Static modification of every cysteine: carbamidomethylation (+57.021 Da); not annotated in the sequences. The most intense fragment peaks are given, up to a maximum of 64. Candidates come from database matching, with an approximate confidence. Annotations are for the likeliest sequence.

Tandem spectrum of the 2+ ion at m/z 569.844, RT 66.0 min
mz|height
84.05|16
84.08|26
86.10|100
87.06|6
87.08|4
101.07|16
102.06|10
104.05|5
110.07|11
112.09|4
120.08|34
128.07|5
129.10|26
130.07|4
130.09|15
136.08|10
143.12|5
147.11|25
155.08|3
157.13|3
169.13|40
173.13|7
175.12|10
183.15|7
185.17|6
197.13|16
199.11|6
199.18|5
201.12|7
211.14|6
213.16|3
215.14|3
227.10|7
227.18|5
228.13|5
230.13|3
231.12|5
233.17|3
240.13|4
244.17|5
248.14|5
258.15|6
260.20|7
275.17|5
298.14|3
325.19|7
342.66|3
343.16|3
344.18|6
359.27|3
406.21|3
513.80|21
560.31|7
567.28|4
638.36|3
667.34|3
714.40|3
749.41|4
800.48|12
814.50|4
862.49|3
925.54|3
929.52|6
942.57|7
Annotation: 86.10 [L/I immonium], 169.13 [a(2)], 84.08 [K-NH3 immonium], 129.10 [y(1)-H2O], 147.11 [y(1)], 101.07 [Q immonium], 197.13 [b(2)], 84.05 [Q-NH3 immonium], 130.09 [y(1)-NH3], 260.20 [y(2)], 325.19 [b(3)], 942.57 [y(8)], 87.06 [N immonium], 814.50 [y(7)], 359.27 [y(3)], 925.54 [y(8)-NH3], 667.34 [b(6)], 343.16 [internal-VQD]
Peptide call: PVQDLNIVLK
Reliability: 99%
Modified residues: none | Calculated monoisotopic mass: 1137.6758 Da | Backbone bonds with an ion: 6 of 9 | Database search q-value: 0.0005 | Precursor neutral mass: 1137.673 Da | Residues whose order the peaks leave open: P1-V2, D4-N6

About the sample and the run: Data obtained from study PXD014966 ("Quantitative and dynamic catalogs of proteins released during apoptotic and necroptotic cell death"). Species of origin: Homo sapiens. Experimental condition: time: 1 h; method: label-free. Proteins were digested with trypsin. The method of fragmentation was HCD.